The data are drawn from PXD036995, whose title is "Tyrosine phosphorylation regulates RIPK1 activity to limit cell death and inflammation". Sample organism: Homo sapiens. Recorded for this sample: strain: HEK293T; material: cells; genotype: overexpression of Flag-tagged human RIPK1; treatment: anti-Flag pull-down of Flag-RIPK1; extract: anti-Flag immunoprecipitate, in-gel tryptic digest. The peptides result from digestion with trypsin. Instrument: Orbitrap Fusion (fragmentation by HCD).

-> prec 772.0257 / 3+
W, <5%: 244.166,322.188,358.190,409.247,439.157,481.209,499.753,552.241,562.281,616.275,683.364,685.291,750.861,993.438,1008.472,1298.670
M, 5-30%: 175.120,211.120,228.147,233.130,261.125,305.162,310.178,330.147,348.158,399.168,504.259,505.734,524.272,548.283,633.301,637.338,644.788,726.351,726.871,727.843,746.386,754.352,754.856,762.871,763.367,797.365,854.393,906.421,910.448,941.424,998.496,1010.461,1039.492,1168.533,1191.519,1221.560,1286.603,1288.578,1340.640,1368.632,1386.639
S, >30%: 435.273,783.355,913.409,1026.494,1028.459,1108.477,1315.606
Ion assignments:
m/z 310.178: y2
m/z 409.247: y3
m/z 524.272: y4
m/z 783.355: y7
m/z 854.393: y8
m/z 941.424: y9
m/z 1028.459: y10
m/z 1191.519: y11
m/z 1288.578: y12
m/z 644.788: y12++
m/z 913.409: b8
m/z 1026.494: b9
m/z 562.281: b10++
m/z 1286.603: b11
m/z 998.496: a9
m/z 330.147: internal-PYS-H2O
m/z 348.158: internal-PYS
m/z 439.157: internal-AHDD
m/z 481.209: internal-HDDI
Candidates:
1. IDFVAHDDIPYSSAGSDDVYK (confidence 0.99)
Cleavages seen: 10 of 20
Order taken from the database: I1-D8, G15-D17, Y20-K21
Probably mixed in: ARFEELC[+57.0215]SDLFR (2+), giving y1 175.120, b2 228.147, y2 322.188, y3 435.273, b4 504.259, b5 633.301, b6 746.386, y6 797.365, b7 906.421, y7 910.448, y8 1039.492, b9 1108.477, y9 1168.533, b10 1221.560, y10 1315.606, b11 1368.632